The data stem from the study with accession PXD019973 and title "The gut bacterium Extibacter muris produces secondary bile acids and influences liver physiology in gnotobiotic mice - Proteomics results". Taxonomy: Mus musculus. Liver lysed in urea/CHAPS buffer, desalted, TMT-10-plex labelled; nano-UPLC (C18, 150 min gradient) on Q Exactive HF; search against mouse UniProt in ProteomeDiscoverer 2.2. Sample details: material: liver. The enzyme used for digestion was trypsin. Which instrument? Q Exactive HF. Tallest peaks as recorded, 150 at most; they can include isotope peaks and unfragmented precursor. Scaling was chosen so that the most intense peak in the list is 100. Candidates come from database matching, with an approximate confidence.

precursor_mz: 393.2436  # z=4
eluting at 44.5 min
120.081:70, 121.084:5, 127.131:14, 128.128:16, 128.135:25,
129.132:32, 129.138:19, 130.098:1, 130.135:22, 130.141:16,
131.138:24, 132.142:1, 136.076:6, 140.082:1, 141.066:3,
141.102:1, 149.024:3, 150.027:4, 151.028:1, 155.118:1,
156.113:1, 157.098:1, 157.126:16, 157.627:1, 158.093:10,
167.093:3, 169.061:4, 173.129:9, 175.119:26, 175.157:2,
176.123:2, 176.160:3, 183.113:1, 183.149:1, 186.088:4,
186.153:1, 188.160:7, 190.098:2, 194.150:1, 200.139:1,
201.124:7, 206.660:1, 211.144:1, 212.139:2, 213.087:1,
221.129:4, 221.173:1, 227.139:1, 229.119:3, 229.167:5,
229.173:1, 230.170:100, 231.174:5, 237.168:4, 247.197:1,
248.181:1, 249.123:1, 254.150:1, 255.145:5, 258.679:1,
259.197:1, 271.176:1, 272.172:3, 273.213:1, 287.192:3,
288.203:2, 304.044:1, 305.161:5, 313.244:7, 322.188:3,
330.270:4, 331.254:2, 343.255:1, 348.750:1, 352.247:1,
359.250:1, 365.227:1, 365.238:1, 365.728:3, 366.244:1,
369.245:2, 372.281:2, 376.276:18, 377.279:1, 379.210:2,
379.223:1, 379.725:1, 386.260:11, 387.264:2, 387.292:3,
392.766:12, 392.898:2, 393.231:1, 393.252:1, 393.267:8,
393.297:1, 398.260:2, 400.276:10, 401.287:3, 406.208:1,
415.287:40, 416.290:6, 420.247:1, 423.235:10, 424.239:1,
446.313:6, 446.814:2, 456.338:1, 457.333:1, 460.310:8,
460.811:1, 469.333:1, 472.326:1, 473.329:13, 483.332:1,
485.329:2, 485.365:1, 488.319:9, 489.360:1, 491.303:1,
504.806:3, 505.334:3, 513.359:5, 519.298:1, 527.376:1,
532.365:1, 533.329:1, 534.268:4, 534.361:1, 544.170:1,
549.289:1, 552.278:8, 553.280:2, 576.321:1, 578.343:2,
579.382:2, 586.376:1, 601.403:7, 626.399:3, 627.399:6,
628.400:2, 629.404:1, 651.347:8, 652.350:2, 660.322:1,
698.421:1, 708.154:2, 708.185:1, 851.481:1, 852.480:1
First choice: GK(+229.16)FK(+229.16)VETFR (confident, 99%)
Elemental formula: C68[13C]8H122N16[15N]2O17
Monoisotopic mass: 1568.9444 Da
Source protein: Phosphatidylethanolamine-binding protein 1 (Pebp1, P70296)
Location: 147-155
Organism: Mus musculus
Order not shown by the fragments: G1-K2
Fragment ions: 120.081 F immonium, 121.084 F immonium M+1, 127.131 tag reporter, 128.128 tag reporter, 128.135 tag reporter, 129.132 tag reporter, 129.138 tag reporter, 130.135 tag reporter, 130.141 tag reporter, 131.138 tag reporter, 132.142 tag reporter M+1, 158.093 y(1)-NH3, 175.119 y(1), 176.123 y(1) M+1, 230.170 whole tag, 231.174 whole tag M+1, 305.161 y(2)-NH3, 322.188 y(2), 387.292 a(2), 398.260 b(2)-NH3, 406.208 y(3)-NH3, 415.287 b(2), 416.290 b(2) M+1, 423.235 y(3), 424.239 y(3) M+1, 460.310 b(4) 2+, 460.811 b(4) 2+ M+1, 504.806 y(6) 2+, 534.268 y(4)-H2O, 534.361 a(3), 552.278 y(4), 553.280 y(4) M+1, 578.343 y(7) 2+, 586.376 internal-K(+229.16)VE, 651.347 y(5), 652.350 y(5) M+1, 698.421 b(8) 2+